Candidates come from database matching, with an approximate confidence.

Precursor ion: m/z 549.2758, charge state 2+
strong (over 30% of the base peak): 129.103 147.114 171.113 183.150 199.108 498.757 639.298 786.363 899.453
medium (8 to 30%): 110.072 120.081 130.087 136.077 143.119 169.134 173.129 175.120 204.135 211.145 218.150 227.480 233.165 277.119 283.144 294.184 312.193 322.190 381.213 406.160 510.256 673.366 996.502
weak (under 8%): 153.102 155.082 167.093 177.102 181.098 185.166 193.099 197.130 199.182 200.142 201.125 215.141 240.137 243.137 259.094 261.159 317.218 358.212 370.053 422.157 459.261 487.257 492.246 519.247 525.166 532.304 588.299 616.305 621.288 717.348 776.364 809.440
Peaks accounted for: {"120.081": "immonium F", "129.103": "y1-H2O", "130.087": "y1-NH3", "136.077": "immonium Y", "147.114": "y1", "171.113": "a2", "181.098": "b2-H2O", "183.150": "internal PL-CO", "199.108": "b2", "201.125": "y2-NH3", "211.145": "internal PL", "218.150": "y2", "233.165": "internal LF-CO", "259.094": "internal EE", "261.159": "internal LF", "277.119": "internal FE", "294.184": "b3-H2O", "312.193": "b3", "358.212": "internal PLF", "381.213": "y3", "406.160": "internal FEE", "422.157": "internal EEY", "459.261": "b4", "487.257": "internal PLFE", "492.246": "y4-H2O", "498.757": "y8²⁺", "510.256": "y4", "519.247": "internal LFEE", "588.299": "b5", "621.288": "y5-H2O", "639.298": "y5", "717.348": "b6", "786.363": "y6", "899.453": "y7", "996.502": "y8"}
Rank 1: TPLFEEYAK
Confidence: very strong
Modified residues: none
Calculated monoisotopic mass: 1096.5441 Da
Precursor error: -6.4 ppm
Matched intensity: 76%
Bond coverage: 8 of 8
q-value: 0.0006
Neutral mass: 1096.537 Da

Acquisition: The digest was prepared with trypsin. Instrument = Q Exactive HF; fragmentation = HCD.